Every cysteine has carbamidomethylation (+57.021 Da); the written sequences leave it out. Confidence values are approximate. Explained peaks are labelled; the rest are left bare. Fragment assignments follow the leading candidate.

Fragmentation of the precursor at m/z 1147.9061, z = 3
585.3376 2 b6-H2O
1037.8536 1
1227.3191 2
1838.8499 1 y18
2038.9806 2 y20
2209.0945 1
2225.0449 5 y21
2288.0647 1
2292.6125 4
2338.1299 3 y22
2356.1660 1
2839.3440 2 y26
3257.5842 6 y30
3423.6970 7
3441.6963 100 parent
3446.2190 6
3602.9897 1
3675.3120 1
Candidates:
1. ALFGTIDSWLIWSLTGGIHGGVHCTDVTNASR, low, 60%
Measured neutral mass: 3440.696 Da

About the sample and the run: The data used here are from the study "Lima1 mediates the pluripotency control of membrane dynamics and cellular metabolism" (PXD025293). Organism of origin: Mus musculus. The study examines the role of Lima1 in mouse embryos and pluripotent stem cells, including its control by the naive pluripotency circuit and its function in membrane blebbing and mitochondrial energetics. This proteomics dataset identifies potential Lima1 interactors by proximity-dependent biotinylation followed by enrichment of biotinylated peptides. Sample details: treatment: proximity-dependent biotinylation of Lima1 interactors; extract: anti-biotin antibody enrichment of biotinylated peptides. Peptides were produced with trypsin as the protease. The instrument in this experiment was timsTOF Pro. Fragment peaks have been charge-reduced to 1+ wherever their charge could be determined.